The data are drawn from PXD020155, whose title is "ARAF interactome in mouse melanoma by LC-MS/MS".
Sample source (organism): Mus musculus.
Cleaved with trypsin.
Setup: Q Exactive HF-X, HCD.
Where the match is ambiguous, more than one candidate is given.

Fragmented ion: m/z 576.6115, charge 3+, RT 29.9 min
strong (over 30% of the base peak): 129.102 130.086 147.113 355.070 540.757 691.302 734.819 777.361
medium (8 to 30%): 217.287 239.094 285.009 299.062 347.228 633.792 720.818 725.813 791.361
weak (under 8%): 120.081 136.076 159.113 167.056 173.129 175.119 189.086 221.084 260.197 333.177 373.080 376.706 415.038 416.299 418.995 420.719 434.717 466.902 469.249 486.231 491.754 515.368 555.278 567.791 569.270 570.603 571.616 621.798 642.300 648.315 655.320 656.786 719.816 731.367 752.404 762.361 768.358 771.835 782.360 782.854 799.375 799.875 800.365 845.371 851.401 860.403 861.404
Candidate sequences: {"[Acetyl]-ASERPREPDGEDSIK": 0.99}
Modified residues: acetylation on the N-terminus; Calculated monoisotopic mass: 1726.8122 Da; Precursor mass error: +0.3 ppm; Source protein: Selenocysteine insertion sequence-binding protein 2 (Secisbp2, Q3U1C4); Protein positions: 2-16; Order taken from the database: A1-E3, P5-E7, P8-D9
Peaks accounted for: y1-H2O 129.102, y1-NH3 130.086, y1 147.113, y2 260.197, y3 347.228, b7 2+ 434.717, y12 3+ 466.902, b4 486.231, b9 2+ 540.757, b10 2+ 569.270, precursor-H2O 3+ 570.603, y11 2+ 621.798, b11 2+ 633.792, y6 648.315, b12 2+ 691.302, b13-H2O 2+ 725.813, b13 2+ 734.819, b14-H2O 2+ 782.360, b14-NH3 2+ 782.854, b14 2+ 791.361, y14-NH3 2+ 799.375, y14-NH3 2+ isotope 799.875, b7-NH3 851.401, y8 860.403